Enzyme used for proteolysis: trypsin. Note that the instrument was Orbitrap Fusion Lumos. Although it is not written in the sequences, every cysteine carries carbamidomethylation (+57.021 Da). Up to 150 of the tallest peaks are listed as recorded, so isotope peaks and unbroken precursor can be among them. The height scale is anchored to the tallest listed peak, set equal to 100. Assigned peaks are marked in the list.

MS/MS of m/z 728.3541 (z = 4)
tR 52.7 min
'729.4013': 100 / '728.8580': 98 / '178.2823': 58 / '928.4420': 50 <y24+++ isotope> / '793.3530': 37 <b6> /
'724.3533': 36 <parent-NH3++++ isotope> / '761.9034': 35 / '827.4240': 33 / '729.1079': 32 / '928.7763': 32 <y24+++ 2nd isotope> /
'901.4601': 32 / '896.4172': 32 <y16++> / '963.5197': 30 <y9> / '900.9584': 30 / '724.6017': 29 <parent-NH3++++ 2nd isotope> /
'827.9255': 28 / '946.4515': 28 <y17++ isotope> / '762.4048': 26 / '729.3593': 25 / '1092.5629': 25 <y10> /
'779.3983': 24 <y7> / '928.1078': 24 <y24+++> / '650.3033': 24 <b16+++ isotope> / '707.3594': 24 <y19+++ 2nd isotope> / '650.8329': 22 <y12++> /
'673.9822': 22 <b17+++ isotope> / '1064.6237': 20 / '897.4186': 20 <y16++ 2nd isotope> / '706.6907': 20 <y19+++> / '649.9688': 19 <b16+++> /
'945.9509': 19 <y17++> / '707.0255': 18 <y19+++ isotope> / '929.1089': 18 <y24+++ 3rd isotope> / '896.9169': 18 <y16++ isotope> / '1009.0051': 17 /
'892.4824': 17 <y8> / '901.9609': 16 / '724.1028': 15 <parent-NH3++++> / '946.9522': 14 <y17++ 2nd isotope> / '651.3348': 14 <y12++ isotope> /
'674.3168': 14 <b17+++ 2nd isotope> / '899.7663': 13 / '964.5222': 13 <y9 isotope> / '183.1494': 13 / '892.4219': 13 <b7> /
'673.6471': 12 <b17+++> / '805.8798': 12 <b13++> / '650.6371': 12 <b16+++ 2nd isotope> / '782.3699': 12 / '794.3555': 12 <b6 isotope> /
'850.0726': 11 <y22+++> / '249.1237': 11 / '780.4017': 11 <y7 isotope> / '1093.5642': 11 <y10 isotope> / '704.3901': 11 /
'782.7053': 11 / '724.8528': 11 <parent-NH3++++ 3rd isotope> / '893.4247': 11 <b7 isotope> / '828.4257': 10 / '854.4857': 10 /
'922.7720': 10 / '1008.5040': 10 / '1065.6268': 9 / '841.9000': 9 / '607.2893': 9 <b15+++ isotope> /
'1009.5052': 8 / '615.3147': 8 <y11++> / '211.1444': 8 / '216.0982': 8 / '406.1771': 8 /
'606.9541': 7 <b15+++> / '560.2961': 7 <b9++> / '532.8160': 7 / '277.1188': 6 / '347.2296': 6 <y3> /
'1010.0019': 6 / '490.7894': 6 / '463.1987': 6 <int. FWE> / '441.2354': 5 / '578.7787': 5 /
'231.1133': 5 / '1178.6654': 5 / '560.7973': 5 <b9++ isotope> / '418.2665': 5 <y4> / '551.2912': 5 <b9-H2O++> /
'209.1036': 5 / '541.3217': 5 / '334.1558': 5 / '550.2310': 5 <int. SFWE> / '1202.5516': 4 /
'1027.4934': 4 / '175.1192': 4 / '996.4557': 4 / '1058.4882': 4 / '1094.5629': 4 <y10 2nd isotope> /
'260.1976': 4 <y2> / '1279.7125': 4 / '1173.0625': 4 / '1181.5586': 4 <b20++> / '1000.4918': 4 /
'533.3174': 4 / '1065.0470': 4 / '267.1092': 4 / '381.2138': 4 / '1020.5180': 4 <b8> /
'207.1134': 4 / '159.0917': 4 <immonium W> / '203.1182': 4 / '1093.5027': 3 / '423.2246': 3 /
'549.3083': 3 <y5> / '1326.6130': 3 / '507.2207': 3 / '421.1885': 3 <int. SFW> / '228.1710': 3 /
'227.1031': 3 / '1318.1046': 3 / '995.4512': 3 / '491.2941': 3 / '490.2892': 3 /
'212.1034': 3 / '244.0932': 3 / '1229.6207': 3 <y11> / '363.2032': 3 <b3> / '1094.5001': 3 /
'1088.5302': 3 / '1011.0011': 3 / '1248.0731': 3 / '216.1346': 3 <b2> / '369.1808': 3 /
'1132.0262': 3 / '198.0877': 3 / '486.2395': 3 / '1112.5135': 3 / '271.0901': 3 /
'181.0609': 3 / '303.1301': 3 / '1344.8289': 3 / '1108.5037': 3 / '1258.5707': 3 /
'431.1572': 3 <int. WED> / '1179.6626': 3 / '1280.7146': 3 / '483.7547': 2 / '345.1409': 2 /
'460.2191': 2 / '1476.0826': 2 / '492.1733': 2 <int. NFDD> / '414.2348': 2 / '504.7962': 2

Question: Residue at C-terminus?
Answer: Residue: lysine (K).

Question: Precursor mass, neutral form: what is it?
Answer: Take the m/z, subtract 1.00728, multiply what remains by 4, and you get 2909.387 Da.

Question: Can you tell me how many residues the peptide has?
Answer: A total of 25 residues.

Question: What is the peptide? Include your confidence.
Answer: KSFWEDVKVNFDDAHEAIETMASIK, probability 99%

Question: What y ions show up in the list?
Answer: y2, y3, y4, y5, y7, y8, y9, y10, y11, y12, y16, y17, y19, y22 and y24.